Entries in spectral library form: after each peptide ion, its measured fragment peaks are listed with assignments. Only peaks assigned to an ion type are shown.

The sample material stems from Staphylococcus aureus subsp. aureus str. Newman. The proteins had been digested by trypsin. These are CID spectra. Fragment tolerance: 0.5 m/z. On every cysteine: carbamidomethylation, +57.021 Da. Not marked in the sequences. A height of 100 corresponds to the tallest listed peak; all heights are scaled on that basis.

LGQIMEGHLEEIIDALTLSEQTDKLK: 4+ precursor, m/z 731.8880
```text
938.05	59 y25(3+)
932.43	13 b17(2+)
919.22	21 y24(3+)
909.36	10 y16(2+)
876.48	94 y23(3+)
844.85	4 y15(2+)
838.75	100 y22(3+)
795.10	19 y21(3+)
788.23	15 y14(2+)
751.94	12 y20(3+)
714.45	3 y6-H2O
676.00	2 b12(2+)
674.07	2 y12(2+)
672.32	2 b6
619.49	4 b11(2+)
582.02	2 y10(2+)
299.18	3 b3
```
Conf.: 99%

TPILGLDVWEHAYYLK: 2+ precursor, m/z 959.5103
```text
1773.19	9 b15 M+1
1772.15	8 b15
1660.02	9 b14 M+1
1658.97	17 b14
1608.07	22 y13 M+1
1607.09	30 y13
1494.89	62 y12 M+1
1493.86	86 y12
1437.93	16 y11 M+1
1436.88	22 y11
1333.82	13 b12 M+1
1332.92	24 b12
1324.88	46 y10 M+1
1323.78	82 y10
1262.91	12 b11 M+1
1261.71	17 b11
1209.83	31 y9 M+1
1208.71	56 y9
1124.74	13 b10
1110.69	44 y8 M+1
1109.62	80 y8
950.72	19 precursor-H2O(2+)
924.60	16 y7 M+1
923.69	41 y7
909.06	26 y15(2+)
860.70	57 y14(2+)
830.15	22 b14(2+)
809.64	19 b8
804.23	100 y13(2+)
795.60	8 y6 M+1
794.57	56 y6
791.60	11 b8-H2O
747.70	22 y12(2+)
710.52	23 b7
657.40	14 y5
595.52	17 b6
586.40	26 y4
577.45	12 b6-H2O
567.51	8 a6
425.37	12 b4
423.28	17 y3
312.26	7 b3
```
Conf.: 99%